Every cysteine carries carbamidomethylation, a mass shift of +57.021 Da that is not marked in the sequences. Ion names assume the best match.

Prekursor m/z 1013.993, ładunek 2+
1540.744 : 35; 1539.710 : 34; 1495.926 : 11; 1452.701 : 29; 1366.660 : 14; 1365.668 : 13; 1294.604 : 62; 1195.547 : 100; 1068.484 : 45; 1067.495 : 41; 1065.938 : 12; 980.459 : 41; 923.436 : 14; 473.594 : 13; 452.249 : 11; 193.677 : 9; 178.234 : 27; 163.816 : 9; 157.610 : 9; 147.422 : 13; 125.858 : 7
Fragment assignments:
y9	923.436
y10	980.459
y11	1067.495
y12	1195.547
y13	1294.604
y14	1365.668
y15	1452.701
y16	1539.710
y14 iso1	1366.660
Leading candidate: SVTSLSSAVQSGGSNFSAGQR
Confidence: 90%
Alternatives: none
Cleavages seen: 8 of 20 | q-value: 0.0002 | Observed mass: 2025.971 Da | Residues the ladder does not order: S1-L5, G13-R21

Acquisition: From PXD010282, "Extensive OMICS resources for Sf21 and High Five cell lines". Organisms in this study: Spodoptera frugiperda and Trichoplusia ni. Experimental condition: strain: High Five; material: cells; extract: tryptic peptides, high pH reversed-phase prefractionated; method: MaxQuant Andromeda peak list, HCD FTMS. Proteolysis was carried out with trypsin. Processing: isotope clusters collapsed and converted to charge 1; other peaks left as measured.